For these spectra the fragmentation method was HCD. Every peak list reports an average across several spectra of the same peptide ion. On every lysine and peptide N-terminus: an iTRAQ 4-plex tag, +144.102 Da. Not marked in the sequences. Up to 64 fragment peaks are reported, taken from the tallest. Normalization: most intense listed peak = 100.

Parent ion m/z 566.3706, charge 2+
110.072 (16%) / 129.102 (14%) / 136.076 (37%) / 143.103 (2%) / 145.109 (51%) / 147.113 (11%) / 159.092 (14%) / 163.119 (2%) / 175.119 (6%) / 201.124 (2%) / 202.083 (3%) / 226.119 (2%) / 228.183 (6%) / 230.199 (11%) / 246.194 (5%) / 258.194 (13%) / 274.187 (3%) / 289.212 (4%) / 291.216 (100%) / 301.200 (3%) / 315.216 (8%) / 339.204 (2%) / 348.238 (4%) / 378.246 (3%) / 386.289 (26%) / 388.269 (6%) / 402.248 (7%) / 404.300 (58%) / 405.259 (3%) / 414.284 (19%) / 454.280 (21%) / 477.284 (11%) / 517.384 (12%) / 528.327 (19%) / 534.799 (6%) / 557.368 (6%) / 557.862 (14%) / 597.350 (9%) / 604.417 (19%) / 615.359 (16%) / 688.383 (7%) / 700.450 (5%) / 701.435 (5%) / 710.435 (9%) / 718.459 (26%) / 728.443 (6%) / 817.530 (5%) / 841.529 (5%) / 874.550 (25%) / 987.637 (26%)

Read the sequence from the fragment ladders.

With a charge of 2+, the precursor at m/z 566.3706 amounts to 1130.727 Da as a neutral molecule.

y fragments, read from the C-terminus, starting with one water and one proton (19.018):
y1 291.216: +272.198 = K(+144.10)
y2 404.300: +113.084 = L/I
y3 517.384: +113.084 = L/I
y4 604.417: +87.033 = S
y5 718.459: +114.042 = N
y6 817.530: +99.071 = V
y7 874.550: +57.020 = G
Delta (MH+ - last y): 257.18 = L/I with the terminal +144.10

b ions, from the N-terminus, starting at a proton (1.007):
b1 258.194: +257.187 = L/I with the terminal +144.10
b2 315.216: +57.022 = G
b3 414.284: +99.068 = V
b4 528.327: +114.043 = N
b5 615.359: +87.032 = S
b6 728.443: +113.084 = L/I
b7 841.529: +113.086 = L/I
Step from the final b ion to the whole peptide (MH+ - H2O): 272.19 = K(+144.10)

With a calculated mass of 1130.727 Da, LGVNSILK is the matched peptide. The masses do not tell L from I, so that choice is not read from the ladders.

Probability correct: 99%
Peak assignments: 291.216 = y1 | 404.300 = y2 | 145.109 = cleaved tag | 386.289 = a3 | 718.459 = y5 | 874.550 = y7 | 604.417 = y4 | 414.284 = b3 | 528.327 = b4 | 615.359 = b5 | 557.862 = precursor-NH3++ | 258.194 = b1 | 517.384 = y3 | 230.199 = a1 | 597.350 = b5-H2O | 710.435 = b6-H2O | 315.216 = b2 | 557.368 = precursor-H2O++ | 728.443 = b6 | 701.435 = y5-NH3 | 841.529 = b7 | 817.530 = y6 | 700.450 = y5-H2O | 274.187 = y1-NH3 | 202.083 = int NS | 201.124 = int SI